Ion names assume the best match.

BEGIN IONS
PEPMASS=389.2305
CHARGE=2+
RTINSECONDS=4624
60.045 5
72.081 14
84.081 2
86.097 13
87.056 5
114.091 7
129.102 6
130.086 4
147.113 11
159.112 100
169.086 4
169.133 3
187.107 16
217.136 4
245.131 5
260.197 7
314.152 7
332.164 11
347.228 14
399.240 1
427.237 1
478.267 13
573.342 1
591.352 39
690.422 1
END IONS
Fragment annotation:
147.113	y1 +K
260.197	y2 +L
347.228	y3 +S
478.267	y4 +M
591.352	y5 +L
690.422	y6 +V
187.107	b2 +SV
129.102	y1-H2O
130.086	y1-NH3
573.342	y5-H2O
60.045	a1
159.112	a2
217.136	internal LM-CO
245.131	internal LM
314.152	internal LMS-H2O
332.164	internal LMS
72.081	immonium V
84.081	immonium K-NH3
86.097	immonium L/I
ID: SVLMSLK (prob. 99%)
Elemental formula: C34H64N8O10S
Calculated mass: 776.4466 Da
Precursor mass error: -0.2 ppm
Neutral mass: 776.446 Da

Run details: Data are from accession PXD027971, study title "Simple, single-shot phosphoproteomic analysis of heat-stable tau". Organisms in this study: Macaca mulatta and Rattus norvegicus. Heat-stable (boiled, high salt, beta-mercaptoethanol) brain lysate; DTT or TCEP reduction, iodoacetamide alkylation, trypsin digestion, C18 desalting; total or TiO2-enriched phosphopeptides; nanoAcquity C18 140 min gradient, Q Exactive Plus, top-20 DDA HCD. Sample conditions: material: dorsolateral prefrontal cortex; time: 7 years of age; age group: young; extract: heat-stable fraction, total lysate (unenriched). Cleaved with trypsin.